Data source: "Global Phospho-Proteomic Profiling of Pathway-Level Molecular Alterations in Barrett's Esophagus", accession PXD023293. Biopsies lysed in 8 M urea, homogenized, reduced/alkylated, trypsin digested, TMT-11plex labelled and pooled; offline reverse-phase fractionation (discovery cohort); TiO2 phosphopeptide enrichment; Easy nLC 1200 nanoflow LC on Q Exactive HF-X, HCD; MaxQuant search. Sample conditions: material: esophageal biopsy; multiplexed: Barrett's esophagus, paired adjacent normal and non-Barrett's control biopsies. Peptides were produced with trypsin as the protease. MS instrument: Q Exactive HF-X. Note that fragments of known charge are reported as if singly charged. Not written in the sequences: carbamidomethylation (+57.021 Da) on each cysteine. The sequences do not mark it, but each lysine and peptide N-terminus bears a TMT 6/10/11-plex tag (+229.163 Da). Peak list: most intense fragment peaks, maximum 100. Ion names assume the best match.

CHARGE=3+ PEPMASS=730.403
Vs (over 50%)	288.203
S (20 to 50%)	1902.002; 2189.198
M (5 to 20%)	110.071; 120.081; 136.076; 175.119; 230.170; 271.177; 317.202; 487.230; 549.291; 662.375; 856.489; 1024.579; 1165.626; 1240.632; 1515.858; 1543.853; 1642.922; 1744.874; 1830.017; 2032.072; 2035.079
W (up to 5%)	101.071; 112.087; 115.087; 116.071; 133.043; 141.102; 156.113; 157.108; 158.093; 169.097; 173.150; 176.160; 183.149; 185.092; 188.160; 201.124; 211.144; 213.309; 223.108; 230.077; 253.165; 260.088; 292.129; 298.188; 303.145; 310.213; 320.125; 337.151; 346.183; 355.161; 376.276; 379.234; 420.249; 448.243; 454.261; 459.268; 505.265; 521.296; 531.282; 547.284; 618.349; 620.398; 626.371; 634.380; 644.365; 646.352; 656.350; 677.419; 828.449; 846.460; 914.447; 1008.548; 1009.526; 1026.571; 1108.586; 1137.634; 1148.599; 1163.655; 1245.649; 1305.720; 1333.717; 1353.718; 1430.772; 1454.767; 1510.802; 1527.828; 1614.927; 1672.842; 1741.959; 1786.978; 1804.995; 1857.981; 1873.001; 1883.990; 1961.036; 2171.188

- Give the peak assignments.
  175.119  y1
288.203  y2
547.284  y5
646.352  y6
856.489  y8
1024.579  y10
1527.828  y14
1741.959  y16
1873.001  y17
317.202  b1
448.243  b2
549.291  b3
662.375  b4
846.460  b6
1009.526  b7
1165.626  b8
1333.717  b10
1430.772  b11
1543.853  b12
1642.922  b13
1786.978  b15
1902.002  b16
157.108  y1-H2O
158.093  y1-NH3
271.177  y2-NH3
1163.655  y11-NH3
1510.802  y14-NH3
531.282  b3-H2O
644.365  b4-H2O
828.449  b6-H2O
1148.599  b8-NH3
1245.649  b9-NH3
1883.990  b16-H2O
420.249  a2
521.296  a3
634.380  a4
1137.634  a8
1305.720  a10
1515.858  a12
1614.927  a13
2189.198  p
141.102  internal PA-CO
169.097  internal PA
183.149  internal LP-CO
185.092  internal PS
211.144  internal LP
260.088  internal SGD
310.213  internal PLV
379.234  internal PAPL
112.087  immonium R-NH3
136.076  immonium Y
230.170  cleaved tag

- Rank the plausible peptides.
  SMTLPSYRPAPLVSGDLR (near certain, 99%)